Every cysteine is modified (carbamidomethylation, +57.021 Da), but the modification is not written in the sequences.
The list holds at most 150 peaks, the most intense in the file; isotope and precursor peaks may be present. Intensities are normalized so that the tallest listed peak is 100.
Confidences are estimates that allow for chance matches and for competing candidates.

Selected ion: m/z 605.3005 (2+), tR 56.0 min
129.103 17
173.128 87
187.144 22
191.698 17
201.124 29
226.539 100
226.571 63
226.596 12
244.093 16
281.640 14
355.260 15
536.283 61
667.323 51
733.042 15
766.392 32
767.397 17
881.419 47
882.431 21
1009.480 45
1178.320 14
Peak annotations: {"173.128": "a2", "201.124": "b2", "244.093": "internal QD", "536.283": "y4", "667.323": "y5", "766.392": "y6", "767.397": "y6 13C", "881.419": "y7", "1009.480": "y8"}
Proposed sequence: SLQDVMPTYR - near certain, 99%
Theoretical neutral mass: 1208.5860 Da
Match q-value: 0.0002
Protein match: Endo-beta-N-acetylglucosaminidase D (SAMN02745226_01500, A0A1M7T3B2)
Residues: 416-425
Observed mass: 1208.586 Da
Order not fixed by the main ion series: S1-L2, P7-R10

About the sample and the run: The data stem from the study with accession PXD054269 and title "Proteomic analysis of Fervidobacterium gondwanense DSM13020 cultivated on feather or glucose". The material is from Fervidobacterium gondwanense DSM 13020. Conditions of this sample: strain: DSM 13020; genome: CP126501. Proteolysis: trypsin. Measurements were performed with Orbitrap Exploris 480 as the instrument.